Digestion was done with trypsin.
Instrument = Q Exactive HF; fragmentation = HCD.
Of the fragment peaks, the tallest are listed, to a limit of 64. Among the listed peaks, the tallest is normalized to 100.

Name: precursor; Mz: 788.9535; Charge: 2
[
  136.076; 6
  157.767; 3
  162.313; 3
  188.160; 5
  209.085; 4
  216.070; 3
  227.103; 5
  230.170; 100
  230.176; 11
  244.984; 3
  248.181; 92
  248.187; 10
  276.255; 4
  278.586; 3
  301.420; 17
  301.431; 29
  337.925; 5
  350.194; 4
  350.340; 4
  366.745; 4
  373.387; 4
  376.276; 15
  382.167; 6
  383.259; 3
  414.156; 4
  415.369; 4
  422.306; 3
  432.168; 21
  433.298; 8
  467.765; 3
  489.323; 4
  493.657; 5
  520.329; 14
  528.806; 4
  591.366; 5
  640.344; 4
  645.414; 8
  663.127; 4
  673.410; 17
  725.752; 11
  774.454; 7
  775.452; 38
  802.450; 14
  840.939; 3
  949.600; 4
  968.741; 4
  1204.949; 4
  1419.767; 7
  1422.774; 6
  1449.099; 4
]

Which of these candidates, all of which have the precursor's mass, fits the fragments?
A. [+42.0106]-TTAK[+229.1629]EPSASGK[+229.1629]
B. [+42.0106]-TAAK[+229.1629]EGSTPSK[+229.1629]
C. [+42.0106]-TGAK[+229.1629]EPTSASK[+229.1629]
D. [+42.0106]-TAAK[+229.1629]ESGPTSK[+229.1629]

[+42.0106]-TTAK[+229.1629]EPSASGK[+229.1629], listed as A. A count of matched b and y ions gives 7 for A, 2 for B, 1 for C and 2 for D.

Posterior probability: 0.99
Identified fragments:
whole tag: 230.170
y6: 775.452
b4: 673.410
y1: 376.276
y3: 520.329
b5: 802.450
y2: 433.298
a4: 645.414
a5: 774.454
b2-18: 227.103
y4: 591.366